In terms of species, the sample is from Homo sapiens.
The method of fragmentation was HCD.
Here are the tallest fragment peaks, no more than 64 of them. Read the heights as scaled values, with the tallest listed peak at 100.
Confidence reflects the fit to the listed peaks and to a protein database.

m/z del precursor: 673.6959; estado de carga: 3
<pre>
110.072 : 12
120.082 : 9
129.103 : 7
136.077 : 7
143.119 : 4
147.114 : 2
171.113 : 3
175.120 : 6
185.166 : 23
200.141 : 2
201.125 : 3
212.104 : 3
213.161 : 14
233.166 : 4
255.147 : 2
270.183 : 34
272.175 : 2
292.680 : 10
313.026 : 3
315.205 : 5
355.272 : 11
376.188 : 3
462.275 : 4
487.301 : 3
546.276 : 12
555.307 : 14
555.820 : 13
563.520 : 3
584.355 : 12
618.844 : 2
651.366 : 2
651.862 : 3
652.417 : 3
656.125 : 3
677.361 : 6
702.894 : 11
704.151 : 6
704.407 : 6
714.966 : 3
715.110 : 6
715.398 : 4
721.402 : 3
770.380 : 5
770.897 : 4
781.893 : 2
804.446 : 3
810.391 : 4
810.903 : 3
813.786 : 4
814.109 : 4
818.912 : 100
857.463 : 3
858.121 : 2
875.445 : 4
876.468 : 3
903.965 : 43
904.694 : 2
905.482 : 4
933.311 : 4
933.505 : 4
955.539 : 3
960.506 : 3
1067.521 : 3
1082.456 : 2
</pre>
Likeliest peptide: VIGLPGEEDWPRDVALPR [99%]
Molecular formula: C91H143N25O27; Matched intensity: 55%; Backbone bonds with an ion: 10 of 17; Protein match: Cyclin-dependent kinase 6 (CDK6, Q00534); Neutral mass: 2018.066 Da; Order taken from the database: G6-E7, E8-D9, P11-L16
Ion assignments: 818.912 = y14++, 903.965 = y16++, 270.183 = b3, 185.166 = a2, 555.307 = y9++, 213.161 = b2, 677.361 = y11++, 175.120 = y1, 770.380 = y13++, 810.391 = y14-NH3++, 875.445 = y15++, 143.119 = internal-IG-CO, 462.275 = y8++, 171.113 = internal-IG, 960.506 = y17++, 255.147 = y2-NH3, 272.175 = y2